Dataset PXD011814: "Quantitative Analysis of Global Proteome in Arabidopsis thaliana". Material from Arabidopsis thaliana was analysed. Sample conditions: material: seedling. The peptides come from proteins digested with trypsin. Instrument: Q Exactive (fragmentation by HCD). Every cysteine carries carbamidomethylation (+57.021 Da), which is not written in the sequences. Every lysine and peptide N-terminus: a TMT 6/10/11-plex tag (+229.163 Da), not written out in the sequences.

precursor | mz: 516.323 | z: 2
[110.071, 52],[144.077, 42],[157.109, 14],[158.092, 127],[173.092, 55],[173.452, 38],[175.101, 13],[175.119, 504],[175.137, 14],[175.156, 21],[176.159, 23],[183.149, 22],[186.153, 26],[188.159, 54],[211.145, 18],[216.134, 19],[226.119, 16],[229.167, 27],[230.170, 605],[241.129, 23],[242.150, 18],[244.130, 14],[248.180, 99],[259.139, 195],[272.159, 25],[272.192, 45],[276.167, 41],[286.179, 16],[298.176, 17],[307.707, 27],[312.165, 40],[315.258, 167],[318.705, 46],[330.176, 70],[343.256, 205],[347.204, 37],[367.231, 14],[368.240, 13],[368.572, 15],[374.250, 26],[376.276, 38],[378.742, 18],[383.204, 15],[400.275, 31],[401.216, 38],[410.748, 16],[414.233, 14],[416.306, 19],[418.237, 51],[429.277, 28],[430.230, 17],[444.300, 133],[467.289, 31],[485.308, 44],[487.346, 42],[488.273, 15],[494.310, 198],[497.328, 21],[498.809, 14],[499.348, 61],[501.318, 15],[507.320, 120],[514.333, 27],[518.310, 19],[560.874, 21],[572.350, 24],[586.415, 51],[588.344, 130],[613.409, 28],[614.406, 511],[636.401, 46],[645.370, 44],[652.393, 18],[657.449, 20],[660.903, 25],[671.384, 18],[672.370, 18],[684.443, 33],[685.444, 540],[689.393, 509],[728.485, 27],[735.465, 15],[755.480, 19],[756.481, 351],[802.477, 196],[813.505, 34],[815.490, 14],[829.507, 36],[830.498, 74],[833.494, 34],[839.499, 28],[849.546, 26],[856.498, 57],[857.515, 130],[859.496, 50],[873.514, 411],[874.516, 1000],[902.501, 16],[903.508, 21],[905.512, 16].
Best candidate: LTAVAATR - 99%
Monoisotopic mass: 1030.6338 Da
Cleavages seen: 6 of 7
Observed mass: 1030.631 Da
Residues the ladder does not order: A3-V4
Fragment annotation:
| m/z | ion |
|---|---|
| 157.109 | y1-H2O |
| 158.092 | y1-NH3 |
| 173.092 | int. TA |
| 175.119 | y1 |
| 226.119 | int. AAT-H2O |
| 230.170 | intact tag |
| 242.150 | int. AVA |
| 244.130 | int. AAT |
| 259.139 | y2-NH3 |
| 272.159 | int. TAV |
| 276.167 | y2 |
| 315.258 | a1 |
| 330.176 | y3-NH3 |
| 343.256 | b1 |
| 347.204 | y3 |
| 401.216 | y4-NH3 |
| 416.306 | a2 |
| 418.237 | y4 |
| 444.300 | b2 |
| 487.346 | a3 |
| 497.328 | b3-H2O |
| 507.320 | precursor-H2O^2 |
| 586.415 | a4 |
| 588.344 | y6 |
| 614.406 | b4 |
| 657.449 | a5 |
| 671.384 | y7-H2O |
| 672.370 | y7-NH3 |
| 685.444 | b5 |
| 689.393 | y7 |
| 728.485 | a6 |
| 756.481 | b6 |